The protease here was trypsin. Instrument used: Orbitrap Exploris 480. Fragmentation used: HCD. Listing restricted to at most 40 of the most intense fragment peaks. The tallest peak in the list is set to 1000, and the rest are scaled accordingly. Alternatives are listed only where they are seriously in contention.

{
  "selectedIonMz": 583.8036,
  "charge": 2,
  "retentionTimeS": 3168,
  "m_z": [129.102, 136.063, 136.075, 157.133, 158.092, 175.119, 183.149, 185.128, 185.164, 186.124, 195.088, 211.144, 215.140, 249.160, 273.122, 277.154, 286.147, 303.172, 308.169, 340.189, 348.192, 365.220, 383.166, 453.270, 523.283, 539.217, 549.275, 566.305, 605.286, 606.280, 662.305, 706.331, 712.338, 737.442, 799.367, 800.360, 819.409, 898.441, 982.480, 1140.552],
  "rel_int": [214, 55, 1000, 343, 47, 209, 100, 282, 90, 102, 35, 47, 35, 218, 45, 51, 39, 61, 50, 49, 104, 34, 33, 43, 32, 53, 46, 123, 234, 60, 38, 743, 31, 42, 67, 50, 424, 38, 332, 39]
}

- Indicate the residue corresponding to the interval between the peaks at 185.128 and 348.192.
  The spacing comes out at 163.064. That corresponds to tyrosine (Y), residue mass 163.063.

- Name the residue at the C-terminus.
  It is arginine (R).

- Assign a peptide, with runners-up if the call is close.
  {"ALYITGNMQR": "firm"}

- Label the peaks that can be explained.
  {"136.075": "imm Y", "157.133": "a(2)", "158.092": "y(1)-NH3", "175.119": "y(1)", "185.128": "b(2)", "215.140": "IT internal", "249.160": "LY-CO internal", "273.122": "TGN internal", "277.154": "LY internal", "286.147": "y(2)-NH3", "348.192": "b(3)", "605.286": "y(5)", "706.331": "y(6)", "819.409": "y(7)", "982.480": "y(8)"}

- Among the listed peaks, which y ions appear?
  y1, y5, y6, y7 and y8.

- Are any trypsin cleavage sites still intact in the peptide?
  No site was missed.

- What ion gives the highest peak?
  Identity of m/z 136.075: imm Y - the immonium ion of tyrosine.